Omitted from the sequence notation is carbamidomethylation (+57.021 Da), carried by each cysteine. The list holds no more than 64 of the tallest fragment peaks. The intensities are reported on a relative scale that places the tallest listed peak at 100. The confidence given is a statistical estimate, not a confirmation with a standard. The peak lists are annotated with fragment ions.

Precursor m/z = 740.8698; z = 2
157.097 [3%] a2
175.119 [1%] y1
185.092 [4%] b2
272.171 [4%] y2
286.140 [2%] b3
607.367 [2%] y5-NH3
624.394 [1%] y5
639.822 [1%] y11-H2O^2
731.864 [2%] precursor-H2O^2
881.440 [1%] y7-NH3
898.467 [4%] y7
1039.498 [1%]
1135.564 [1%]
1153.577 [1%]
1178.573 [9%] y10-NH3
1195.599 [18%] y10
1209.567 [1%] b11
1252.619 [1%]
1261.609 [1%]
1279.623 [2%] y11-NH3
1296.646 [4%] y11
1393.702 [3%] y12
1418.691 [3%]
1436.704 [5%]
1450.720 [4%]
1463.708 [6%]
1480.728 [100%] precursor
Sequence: SPTPAENCPVRPR (confidence 99%)
Elemental formula: C61H101N21O20S; Calculated monoisotopic mass: 1479.7252 Da; Mass error: -0.1 ppm

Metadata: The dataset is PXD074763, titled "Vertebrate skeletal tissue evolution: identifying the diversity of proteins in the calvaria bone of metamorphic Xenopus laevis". Sample from Xenopus laevis. Experimental condition: material: calvaria bone (frontoparietal); time: stage NF60 (metamorphic tadpole). Protein digestion was performed with trypsin. Run on Q Exactive HF-X. Peaks come from MaxQuant's processed lists, in which most multiply charged fragments are given as 1+.